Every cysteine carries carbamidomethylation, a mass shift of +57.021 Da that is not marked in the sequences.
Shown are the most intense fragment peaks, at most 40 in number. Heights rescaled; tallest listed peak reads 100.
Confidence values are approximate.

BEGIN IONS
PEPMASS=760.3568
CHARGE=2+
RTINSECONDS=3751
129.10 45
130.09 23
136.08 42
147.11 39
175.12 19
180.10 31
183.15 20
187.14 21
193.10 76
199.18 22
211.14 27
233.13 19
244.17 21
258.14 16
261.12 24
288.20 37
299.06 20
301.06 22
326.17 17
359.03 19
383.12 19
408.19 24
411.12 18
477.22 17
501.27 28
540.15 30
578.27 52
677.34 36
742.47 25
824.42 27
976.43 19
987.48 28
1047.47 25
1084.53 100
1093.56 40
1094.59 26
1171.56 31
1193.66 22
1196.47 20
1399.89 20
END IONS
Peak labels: none
Sequences that fit: not identified
Observed mass: 1518.699 Da

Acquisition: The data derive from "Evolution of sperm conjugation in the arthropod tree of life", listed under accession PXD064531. Conditions of this sample: organism: Lepyronia quadrangularis; material: spermatostyles (pooled from several males); extract: SDS-PAGE gel slice, in-gel tryptic digest; fraction: gel slice 2. Proteins were proteolysed with trypsin. What were the spectra measured on? Orbitrap Fusion Lumos.